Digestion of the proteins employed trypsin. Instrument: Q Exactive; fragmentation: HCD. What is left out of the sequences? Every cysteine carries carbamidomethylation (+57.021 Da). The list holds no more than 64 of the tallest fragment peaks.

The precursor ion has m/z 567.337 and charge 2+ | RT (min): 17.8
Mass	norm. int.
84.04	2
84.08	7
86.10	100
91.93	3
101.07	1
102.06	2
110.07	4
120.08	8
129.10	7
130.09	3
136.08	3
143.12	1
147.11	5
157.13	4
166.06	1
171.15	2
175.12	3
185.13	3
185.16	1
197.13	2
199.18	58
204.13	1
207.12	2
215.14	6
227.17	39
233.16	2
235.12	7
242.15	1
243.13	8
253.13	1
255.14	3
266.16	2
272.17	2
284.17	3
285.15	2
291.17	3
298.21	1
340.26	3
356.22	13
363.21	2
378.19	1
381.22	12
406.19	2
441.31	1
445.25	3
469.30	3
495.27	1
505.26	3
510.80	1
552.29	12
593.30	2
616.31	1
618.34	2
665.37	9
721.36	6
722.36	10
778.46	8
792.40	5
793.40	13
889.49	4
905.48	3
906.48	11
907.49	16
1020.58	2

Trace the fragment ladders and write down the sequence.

The uncharged mass of the precursor at m/z 567.337 (2+) is 1132.659 Da.

For the y series, read from the C-terminus and start from water plus a proton (19.018):
y1 147.11: +128.09 = K
y2 284.17: +137.06 = H
y3 381.22: +97.05 = P
y4 495.27: +114.05 = N
y5 552.29: +57.02 = G
y6 665.37: +113.08 = L/I
y7 778.46: +113.09 = L/I
y8 907.49: +129.03 = E
y9 1020.58: +113.09 = L/I
Step from the last y ion to MH+: 113.09 = L/I

Starting from a proton (1.007), the b series reads from the N-terminus:
b2 227.17: +226.16 = tentatively L/I + L/I
b3 356.22: +129.05 = E
b4 469.30: +113.08 = L/I

LLEILGNPHK is the matched peptide, and its calculated mass is 1132.660 Da. The steps do not tell L from I, so the letters chosen there are not shown by the ladders.

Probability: 0.99
Identified fragments:
* 84.04 = imm E-H2O
* 84.08 = imm K-NH3
* 86.10 = imm L/I
* 102.06 = imm E
* 110.07 = imm H
* 129.10 = y1-H2O
* 130.09 = y1-NH3
* 147.11 = y1
* 199.18 = a2
* 207.12 = internal-PH-CO
* 215.14 = internal-LE-CO
* 227.17 = b2
* 235.12 = internal-PH
* 243.13 = internal-LE
* 266.16 = y2-H2O
* 284.17 = y2
* 285.15 = internal-LGN
* 356.22 = b3
* 363.21 = y3-H2O
* 381.22 = y3
* 441.31 = a4
* 445.25 = y8-H2O++
* 469.30 = b4
* 495.27 = y4
* 510.80 = y9++
* 552.29 = y5
* 665.37 = y6
* 778.46 = y7
* 889.49 = y8-H2O
* 907.49 = y8
* 1020.58 = y9